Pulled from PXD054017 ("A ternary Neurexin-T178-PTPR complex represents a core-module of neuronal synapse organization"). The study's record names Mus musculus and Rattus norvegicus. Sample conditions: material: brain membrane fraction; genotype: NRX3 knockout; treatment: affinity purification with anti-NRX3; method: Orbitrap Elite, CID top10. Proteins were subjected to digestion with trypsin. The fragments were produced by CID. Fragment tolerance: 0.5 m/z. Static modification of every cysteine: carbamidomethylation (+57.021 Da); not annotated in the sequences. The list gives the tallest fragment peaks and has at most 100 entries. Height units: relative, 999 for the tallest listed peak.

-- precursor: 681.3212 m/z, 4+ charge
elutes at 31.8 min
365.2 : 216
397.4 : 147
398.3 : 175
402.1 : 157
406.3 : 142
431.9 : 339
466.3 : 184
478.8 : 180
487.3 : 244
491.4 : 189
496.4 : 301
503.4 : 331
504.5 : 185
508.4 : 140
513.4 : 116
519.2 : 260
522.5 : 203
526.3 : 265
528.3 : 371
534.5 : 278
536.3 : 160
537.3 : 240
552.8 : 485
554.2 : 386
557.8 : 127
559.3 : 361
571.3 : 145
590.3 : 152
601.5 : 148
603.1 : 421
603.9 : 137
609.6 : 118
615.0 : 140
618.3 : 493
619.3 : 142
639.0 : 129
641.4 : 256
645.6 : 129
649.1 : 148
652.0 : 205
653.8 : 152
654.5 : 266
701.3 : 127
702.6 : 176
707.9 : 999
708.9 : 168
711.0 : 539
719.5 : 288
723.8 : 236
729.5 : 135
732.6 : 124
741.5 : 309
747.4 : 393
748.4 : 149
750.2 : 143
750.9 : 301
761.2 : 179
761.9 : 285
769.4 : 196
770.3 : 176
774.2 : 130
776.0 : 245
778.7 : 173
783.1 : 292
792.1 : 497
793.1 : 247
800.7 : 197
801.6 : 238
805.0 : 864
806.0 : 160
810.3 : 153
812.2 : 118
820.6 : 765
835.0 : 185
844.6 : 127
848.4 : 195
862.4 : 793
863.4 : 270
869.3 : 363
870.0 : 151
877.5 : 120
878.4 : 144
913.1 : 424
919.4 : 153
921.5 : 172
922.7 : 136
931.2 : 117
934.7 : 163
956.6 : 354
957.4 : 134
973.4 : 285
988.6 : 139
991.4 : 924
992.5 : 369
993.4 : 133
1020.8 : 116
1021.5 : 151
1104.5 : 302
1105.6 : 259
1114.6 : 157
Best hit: HQVTYTAGDTPMNTESGEAIQSEKK - confident
Modifications: none
Molecular formula: C113H180N32O44S
Theoretical neutral mass: 2721.2552 Da
Precursor mass error: +0.2 ppm
Share of listed intensity explained: 8%
Backbone bonds with an ion: 7 of 24
Precursor neutral mass: 2721.256 Da
Residues the ladder does not order: H1-V3, Y5-D9, T10-M12, T14-A19, I20-Q21, S22-K25
Assignments:
711.0  y13(2+)
973.4  b9
365.2  b3
652.0  b12(2+)
491.4  y4
466.3  b4
653.8  y12(2+)
732.6  y6